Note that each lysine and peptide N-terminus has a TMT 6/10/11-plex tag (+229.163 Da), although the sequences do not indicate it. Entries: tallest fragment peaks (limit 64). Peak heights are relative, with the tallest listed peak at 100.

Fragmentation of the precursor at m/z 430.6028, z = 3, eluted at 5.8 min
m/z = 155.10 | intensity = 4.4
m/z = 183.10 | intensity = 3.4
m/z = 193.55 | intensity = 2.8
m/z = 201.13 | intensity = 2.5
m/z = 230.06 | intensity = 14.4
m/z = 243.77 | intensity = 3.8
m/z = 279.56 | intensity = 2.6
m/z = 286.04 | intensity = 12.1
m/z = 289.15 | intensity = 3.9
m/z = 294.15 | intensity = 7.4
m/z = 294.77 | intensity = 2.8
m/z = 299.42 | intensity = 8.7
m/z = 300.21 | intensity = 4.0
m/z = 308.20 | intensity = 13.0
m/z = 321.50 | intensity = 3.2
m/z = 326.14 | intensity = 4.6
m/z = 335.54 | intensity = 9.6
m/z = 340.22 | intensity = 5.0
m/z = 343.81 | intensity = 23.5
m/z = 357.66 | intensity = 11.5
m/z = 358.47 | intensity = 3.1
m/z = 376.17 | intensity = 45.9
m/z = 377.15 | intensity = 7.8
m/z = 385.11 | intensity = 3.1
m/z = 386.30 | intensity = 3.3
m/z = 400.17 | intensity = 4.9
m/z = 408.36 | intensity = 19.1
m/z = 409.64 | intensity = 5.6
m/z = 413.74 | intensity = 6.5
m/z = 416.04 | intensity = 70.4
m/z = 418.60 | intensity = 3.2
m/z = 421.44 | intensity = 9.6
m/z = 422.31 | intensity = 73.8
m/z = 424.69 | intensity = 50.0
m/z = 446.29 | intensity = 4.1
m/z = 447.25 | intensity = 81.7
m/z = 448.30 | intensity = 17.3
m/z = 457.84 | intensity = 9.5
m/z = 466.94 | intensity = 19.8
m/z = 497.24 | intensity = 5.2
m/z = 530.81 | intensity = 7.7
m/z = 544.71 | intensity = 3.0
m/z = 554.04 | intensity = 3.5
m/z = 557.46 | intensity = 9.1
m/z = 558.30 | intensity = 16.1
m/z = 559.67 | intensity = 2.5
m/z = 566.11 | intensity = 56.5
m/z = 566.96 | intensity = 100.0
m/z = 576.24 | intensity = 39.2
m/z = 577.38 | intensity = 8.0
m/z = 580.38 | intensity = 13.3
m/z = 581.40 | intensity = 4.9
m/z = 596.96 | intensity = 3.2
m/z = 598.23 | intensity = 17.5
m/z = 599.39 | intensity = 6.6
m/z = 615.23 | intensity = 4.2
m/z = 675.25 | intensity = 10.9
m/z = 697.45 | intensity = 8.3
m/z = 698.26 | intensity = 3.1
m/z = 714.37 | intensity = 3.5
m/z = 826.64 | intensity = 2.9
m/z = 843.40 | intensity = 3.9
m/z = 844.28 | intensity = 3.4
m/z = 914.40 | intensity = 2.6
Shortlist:
* RGATVEAK | 99%
Mods: only the fixed ones
Elemental formula: C50[13C]8H102N14[15N]2O16
Precursor error: -0.2 ppm
Share of listed intensity explained: 41%
Protein: Mediator of DNA damage checkpoint protein 1 (MDC1, Q14676)
Precursor neutral mass: 1288.787 Da
Explained peaks: y1 at 376.17, y2 at 447.25, y3 at 576.24, y4 at 675.25, b1 at 386.30, b4 at 615.23, b4^2 at 308.20, b5 at 714.37, b5^2 at 357.66, b6 at 843.40, b6^2 at 422.31, b7 at 914.40, b7^2 at 457.84, y3-H2O at 558.30, b3-NH3 at 497.24, b4-NH3 at 598.23, y1 iso1 at 377.15, y2 iso1 at 448.30, y3 iso1 at 577.38, b4-NH3 iso1 at 599.39

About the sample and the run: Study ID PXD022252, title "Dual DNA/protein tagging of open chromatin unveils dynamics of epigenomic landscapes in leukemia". In terms of species, the sample is from Homo sapiens. Sample details: material: nuclear lysate; extract: streptavidin enrichment of biotin-tagged chromatin proteins. Protein digestion was performed with trypsin. These are CID spectra acquired on LTQ Orbitrap. Fragment m/z values are accurate only to about 0.5.